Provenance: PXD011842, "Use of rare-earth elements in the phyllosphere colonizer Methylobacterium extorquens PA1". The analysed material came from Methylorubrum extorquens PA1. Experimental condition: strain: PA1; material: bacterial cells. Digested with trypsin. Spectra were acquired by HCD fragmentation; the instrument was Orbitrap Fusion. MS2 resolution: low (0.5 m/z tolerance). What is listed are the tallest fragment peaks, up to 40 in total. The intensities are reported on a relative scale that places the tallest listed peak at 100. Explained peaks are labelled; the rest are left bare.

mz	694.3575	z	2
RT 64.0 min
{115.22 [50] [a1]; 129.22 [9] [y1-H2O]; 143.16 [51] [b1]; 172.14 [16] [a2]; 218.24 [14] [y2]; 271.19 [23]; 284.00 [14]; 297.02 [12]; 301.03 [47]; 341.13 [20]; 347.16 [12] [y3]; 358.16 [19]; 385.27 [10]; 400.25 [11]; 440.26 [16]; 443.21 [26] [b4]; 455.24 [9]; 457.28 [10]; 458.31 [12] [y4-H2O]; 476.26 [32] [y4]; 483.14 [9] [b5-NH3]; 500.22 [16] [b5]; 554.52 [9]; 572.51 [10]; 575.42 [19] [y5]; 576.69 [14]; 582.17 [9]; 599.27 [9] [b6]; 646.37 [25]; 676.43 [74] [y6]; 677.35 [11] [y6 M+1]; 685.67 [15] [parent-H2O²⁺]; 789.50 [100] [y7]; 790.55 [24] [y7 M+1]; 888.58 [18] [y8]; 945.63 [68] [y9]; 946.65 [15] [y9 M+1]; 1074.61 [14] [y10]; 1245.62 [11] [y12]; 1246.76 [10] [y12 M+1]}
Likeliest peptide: [+43.0058]-VGNEGVITVEEAK (likely, 75%); anything else (unlikely, 25%)
Measured neutral mass: 1386.700 Da